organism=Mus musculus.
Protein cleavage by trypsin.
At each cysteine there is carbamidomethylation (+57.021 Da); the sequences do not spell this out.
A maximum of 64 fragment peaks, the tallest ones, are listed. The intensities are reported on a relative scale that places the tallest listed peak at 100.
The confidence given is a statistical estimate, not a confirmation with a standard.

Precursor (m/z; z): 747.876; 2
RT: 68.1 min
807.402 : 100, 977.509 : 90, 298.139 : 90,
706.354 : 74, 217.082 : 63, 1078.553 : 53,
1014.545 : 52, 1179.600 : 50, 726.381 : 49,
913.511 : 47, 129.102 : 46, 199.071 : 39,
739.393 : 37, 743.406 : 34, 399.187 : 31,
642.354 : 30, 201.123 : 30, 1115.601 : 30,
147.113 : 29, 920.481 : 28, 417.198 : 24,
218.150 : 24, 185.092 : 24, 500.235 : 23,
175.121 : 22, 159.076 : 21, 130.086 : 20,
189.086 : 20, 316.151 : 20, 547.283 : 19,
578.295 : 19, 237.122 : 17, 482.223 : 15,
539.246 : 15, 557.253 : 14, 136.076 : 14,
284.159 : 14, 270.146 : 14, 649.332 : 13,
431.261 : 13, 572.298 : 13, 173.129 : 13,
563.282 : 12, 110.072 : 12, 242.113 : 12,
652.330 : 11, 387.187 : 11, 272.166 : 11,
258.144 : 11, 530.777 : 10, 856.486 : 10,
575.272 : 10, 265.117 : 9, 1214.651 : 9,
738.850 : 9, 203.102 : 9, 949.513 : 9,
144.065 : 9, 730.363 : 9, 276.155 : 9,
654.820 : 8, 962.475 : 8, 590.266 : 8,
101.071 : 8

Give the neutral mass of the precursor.
The expression (m/z − 1.00728) × 2 evaluates to 1493.737 Da.

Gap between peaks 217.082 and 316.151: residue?
Here the gap is 99.069, a match for valine (V) with its residue mass of 99.068.

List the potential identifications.
DTVTTGLTGAM[+15.9949]NVAK
Chance of being right: 99%

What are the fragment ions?
y1-H2O = 129.102, y1-NH3 = 130.086, y1 = 147.113, int TG = 159.076, int TT-H2O = 185.092, a2 = 189.086, b2-H2O = 199.071, y2-NH3 = 201.123, int TT = 203.102, b2 = 217.082, y2 = 218.150, b3-H2O = 298.139, b3 = 316.151, b4-H2O = 399.187, b4 = 417.198, y4 = 431.261, b5-H2O = 500.235, y11-H2O 2+ = 530.777, b6-H2O = 557.253, b6 = 575.272, y5 = 578.295, y7-CH4SO = 642.354, y6 = 649.332, y7 = 706.354, y8-CH4SO = 743.406, y8 = 807.402, y9-CH4SO = 856.486, y10-CH4SO = 913.511, y9 = 920.481, y10 = 977.509, y11 = 1078.553, y12-CH4SO = 1115.601, y12 = 1179.600